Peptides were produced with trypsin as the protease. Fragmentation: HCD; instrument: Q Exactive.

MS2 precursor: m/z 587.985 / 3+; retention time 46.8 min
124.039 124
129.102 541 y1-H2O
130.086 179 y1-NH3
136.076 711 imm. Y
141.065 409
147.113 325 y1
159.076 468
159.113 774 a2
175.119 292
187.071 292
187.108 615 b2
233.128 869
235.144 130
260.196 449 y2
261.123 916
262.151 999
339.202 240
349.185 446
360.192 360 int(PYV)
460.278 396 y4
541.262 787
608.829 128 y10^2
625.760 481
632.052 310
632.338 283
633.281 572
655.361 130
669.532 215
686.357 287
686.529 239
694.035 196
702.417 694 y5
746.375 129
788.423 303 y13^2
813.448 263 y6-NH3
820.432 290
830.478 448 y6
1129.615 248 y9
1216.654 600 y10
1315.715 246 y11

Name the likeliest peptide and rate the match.
VSPYVSGEIQK[GG]AEIK (0.99)

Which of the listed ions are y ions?
y1, y2, y4, y5, y6, y9, y10, y11 and y13.